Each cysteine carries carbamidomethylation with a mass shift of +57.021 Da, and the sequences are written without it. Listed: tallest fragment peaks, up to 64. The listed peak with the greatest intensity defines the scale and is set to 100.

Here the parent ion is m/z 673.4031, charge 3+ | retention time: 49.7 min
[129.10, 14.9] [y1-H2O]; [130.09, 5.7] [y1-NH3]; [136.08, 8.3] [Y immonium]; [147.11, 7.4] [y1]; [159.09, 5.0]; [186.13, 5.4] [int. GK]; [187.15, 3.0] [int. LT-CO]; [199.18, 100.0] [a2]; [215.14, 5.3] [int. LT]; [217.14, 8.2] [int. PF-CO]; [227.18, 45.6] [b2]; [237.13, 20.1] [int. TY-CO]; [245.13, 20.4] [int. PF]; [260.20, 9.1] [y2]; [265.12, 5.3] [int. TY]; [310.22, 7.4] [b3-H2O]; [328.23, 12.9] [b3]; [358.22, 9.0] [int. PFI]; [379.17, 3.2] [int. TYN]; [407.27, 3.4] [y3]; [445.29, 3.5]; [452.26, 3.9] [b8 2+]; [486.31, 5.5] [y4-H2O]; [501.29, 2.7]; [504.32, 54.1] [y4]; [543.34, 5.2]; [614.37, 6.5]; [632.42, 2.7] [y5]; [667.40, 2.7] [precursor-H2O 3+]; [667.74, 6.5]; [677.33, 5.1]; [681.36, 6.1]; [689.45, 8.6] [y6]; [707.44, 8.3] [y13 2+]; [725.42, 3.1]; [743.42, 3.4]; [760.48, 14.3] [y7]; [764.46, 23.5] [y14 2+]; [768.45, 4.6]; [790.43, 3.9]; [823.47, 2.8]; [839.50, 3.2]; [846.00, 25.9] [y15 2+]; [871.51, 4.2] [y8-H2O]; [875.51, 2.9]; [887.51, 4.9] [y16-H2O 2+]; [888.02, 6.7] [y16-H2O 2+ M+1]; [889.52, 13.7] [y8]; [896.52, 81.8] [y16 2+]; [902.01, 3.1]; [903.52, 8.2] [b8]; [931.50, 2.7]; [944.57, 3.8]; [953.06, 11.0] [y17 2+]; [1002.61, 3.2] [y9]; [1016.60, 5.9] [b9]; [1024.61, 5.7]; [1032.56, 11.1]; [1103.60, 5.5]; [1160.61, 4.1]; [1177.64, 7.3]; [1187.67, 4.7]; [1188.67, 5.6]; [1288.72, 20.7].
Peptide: LLTYNAARLLEAGKPFIK
Est. probability: 99%
Also possible: none in contention
Modifications: none
Elemental formula: C95H156N24O24
Monoisotopic mass: 2017.1724 Da
Mass error: +7.4 ppm
Source protein: Short/branched chain specific acyl-CoA dehydrogenase, mitochondrial (ACADSB, P45954)
Organism: Homo sapiens
Stretches of unproven order: A6-R8

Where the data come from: Sample: Homo sapiens. Peptides were generated by digestion with trypsin. The fragments were produced by HCD.